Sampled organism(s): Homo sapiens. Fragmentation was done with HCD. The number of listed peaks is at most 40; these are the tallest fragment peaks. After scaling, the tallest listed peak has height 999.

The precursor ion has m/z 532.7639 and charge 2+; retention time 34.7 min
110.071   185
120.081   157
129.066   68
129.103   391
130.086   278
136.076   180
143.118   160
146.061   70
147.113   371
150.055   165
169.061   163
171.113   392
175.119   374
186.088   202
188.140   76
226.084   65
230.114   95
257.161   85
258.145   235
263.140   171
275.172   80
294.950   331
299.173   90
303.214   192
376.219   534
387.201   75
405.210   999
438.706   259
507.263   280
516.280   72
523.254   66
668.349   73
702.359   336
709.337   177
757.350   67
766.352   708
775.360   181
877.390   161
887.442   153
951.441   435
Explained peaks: y1 +K (147.113) | y2 +Q (275.172) | y3 +T (376.219) | y4 +M(+15.99) (523.254) | y5 +W (709.337) | y6 +G (766.352) | y8 +GQ (951.441) | b2 +LG (171.113) | b3 +Q (299.173) | y1-H2O (129.103) | y1-NH3 (130.086) | y2-H2O (257.161) | y2-NH3 (258.145) | y6-CH4SO (702.359) | y7-NH3 (877.390) | y7-H2O^2 (438.706) | y8-CH4SO (887.442) | a2 (143.118) | int(GQ) (186.088) | int(TQ) (230.114)
Call: LGQGWM(+15.99)TQK
Estimated confidence: 99%
Mods: oxidation on M6 | Precursor error: +1.1 ppm | Intensity explained: 57% | Cleavages seen: 8 of 8 | Source protein: Epoxide hydrolase 1 (EPHX1, P07099) | Location: 378-386 | Order taken from the database: none